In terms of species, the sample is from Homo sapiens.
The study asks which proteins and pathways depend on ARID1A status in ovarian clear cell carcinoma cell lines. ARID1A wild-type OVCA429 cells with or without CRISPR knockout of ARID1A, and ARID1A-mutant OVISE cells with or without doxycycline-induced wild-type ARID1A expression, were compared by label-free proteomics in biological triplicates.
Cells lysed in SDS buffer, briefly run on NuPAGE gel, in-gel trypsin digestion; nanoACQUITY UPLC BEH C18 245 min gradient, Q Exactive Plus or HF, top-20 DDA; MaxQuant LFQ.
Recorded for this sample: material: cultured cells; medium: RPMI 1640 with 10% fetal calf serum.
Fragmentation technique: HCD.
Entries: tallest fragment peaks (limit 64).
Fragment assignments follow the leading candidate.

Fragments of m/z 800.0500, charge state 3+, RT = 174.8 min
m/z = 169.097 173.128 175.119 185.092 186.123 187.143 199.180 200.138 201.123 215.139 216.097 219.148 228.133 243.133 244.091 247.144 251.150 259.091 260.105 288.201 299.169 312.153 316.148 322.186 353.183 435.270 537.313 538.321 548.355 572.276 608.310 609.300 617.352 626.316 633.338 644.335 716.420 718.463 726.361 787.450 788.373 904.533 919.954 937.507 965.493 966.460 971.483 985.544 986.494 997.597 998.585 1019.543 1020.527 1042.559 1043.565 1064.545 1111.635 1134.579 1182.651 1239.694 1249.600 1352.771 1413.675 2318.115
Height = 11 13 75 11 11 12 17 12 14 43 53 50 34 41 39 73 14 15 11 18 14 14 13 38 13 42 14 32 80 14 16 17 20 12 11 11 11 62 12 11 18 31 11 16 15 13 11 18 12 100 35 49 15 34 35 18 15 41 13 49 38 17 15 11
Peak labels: 175.119 (y1 +R), 322.186 (y2 +F), 435.270 (y3 +L), 548.355 (y4 +I), 718.463 (y6 +GI), 904.533 (y8 +GE), 1019.543 (y9 +N[Deamidated]), 1134.579 (y10 +D), 1249.600 (y11 +D), 216.097 (b2 +TN), 626.316 (b6-H2O), 726.361 (b7-NH3), 244.091 (int GEG), 316.148 (int VES)
Candidates:
  TNVESLVNEYDDN[Deamidated]GEGIILFR (firm, 99%)
Mods: deamidation on N13
Organism: Homo sapiens
Precursor neutral mass: 2397.128 Da
Order not fixed by the main ion series: T1-N2, V3-Y10, G14-E15, G16-I17